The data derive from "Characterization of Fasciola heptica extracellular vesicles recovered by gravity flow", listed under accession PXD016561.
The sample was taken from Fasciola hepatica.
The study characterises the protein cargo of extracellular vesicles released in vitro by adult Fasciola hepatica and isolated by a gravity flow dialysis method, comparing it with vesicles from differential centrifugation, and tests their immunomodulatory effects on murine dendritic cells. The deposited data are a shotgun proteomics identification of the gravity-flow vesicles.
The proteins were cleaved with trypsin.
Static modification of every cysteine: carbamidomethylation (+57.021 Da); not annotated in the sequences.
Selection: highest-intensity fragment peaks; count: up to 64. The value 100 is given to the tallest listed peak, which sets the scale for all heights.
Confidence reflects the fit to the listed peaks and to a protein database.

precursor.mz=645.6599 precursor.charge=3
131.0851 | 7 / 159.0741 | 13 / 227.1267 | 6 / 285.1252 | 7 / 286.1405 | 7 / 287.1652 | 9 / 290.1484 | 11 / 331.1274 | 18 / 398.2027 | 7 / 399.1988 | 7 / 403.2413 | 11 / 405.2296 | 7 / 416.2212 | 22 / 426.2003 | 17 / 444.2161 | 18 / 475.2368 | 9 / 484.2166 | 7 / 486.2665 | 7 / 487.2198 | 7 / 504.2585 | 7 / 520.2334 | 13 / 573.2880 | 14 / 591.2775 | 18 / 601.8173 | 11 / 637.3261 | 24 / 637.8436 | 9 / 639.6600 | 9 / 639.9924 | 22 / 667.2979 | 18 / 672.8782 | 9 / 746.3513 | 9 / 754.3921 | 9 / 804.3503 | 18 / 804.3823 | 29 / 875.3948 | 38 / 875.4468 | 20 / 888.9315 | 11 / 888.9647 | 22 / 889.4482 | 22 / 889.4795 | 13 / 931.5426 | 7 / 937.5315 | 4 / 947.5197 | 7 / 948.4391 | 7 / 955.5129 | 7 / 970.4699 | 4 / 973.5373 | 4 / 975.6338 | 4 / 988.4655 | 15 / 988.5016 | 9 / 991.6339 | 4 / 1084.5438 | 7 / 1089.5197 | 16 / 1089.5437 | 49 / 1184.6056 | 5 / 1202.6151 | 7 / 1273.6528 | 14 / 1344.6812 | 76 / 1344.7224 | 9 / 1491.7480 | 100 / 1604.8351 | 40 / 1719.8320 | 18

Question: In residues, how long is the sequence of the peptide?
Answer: It has 18 residues.

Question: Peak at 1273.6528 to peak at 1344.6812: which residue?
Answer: The difference is 71.0284, which corresponds to alanine (A), residue mass 71.0371.

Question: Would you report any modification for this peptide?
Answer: No, there is none to report.

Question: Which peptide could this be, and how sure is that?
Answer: GTGDLFAALTLAHFESER
Estimated probability: 99%

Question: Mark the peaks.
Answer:
520.2334 y4
667.2979 y5
804.3503 y6
875.3948 y7
988.5016 y8
1089.5437 y9
1202.6151 y10
601.8173 y10++
1273.6528 y11
637.3261 y11++
1344.6812 y12
1491.7480 y13
1604.8351 y14
888.9647 y16++
159.0741 b2
331.1274 b4
444.2161 b5
591.2775 b6
970.4699 y8-H2O
1184.6056 y10-H2O
426.2003 b5-H2O
639.6600 precursor-H2O+++
639.9924 precursor-NH3+++
286.1405 internal GDL
290.1484 internal FAA

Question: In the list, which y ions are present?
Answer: y4, y5, y6, y7, y8, y9, y10, y11, y12, y13, y14 and y16.